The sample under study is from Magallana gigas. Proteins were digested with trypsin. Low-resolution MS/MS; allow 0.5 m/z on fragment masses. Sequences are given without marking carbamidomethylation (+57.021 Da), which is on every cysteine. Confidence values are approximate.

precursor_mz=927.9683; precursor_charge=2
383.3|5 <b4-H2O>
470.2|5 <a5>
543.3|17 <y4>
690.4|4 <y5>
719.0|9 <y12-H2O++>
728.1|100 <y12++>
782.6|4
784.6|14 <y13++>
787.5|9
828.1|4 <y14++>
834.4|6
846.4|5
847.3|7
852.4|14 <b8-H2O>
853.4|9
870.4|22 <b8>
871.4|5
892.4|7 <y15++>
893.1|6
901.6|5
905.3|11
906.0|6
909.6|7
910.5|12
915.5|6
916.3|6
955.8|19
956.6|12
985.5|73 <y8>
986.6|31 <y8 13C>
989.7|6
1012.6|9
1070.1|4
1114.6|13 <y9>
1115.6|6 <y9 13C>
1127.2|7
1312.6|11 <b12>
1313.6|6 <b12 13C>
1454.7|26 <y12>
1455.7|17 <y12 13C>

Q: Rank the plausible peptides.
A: AESLPNEEPPTFPIWK (confidence 0.99)

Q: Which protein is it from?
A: Ig-like domain-containing protein (A0A8W8NE56), residues 349 to 364; it is shared, with other genes numbering 6.

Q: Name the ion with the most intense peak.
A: m/z 728.1 represents y12++, namely the last 12 residues (PNEEPPTFPIWK), charge 2+.

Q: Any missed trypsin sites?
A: No, none.

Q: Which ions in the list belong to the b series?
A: b8 and b12.